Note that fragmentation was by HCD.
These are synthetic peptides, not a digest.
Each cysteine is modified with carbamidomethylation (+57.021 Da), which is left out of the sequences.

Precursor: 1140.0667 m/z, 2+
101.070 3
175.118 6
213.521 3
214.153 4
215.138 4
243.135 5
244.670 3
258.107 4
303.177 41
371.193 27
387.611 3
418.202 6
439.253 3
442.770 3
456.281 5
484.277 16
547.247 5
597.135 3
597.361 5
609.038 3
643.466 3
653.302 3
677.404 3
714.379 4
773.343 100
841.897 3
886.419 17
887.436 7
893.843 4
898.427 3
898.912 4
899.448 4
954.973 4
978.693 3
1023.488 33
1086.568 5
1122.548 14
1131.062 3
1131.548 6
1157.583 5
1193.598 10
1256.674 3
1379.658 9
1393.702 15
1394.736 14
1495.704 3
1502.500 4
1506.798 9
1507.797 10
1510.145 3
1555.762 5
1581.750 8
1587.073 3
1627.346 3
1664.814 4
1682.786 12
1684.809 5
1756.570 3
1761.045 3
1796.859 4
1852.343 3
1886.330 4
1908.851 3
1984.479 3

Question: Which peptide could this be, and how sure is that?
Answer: IEQLLTSDWAVHIPEEDQR, probability 99%

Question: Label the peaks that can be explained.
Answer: 101.070 imm. Q, 175.118 y1, 215.138 a2, 243.135 b2, 258.107 internal-EQ, 303.177 y2, 371.193 b3, 418.202 y3, 456.281 a4, 484.277 b4, 547.247 y4, 597.361 b5, 773.343 y6, 841.897 y14^2, 886.419 y7, 898.427 y15^2, 954.973 y16^2, 1023.488 y8, 1086.568 b9, 1122.548 y9, 1131.062 p-H2O^2, 1131.548 p-NH3^2, 1157.583 b10, 1193.598 y10, 1256.674 b11, 1379.658 y11, 1393.702 b12, 1506.798 b13, 1507.797 b13 M+1, 1581.750 y13, 1682.786 y14

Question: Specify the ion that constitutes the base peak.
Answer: What appears at m/z 773.343 is y6, namely the last 6 residues (PEEDQR), charge 1+.

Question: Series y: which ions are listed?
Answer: y1, y2, y3, y4, y6, y7, y8, y9, y10, y11, y13, y14, y15 and y16.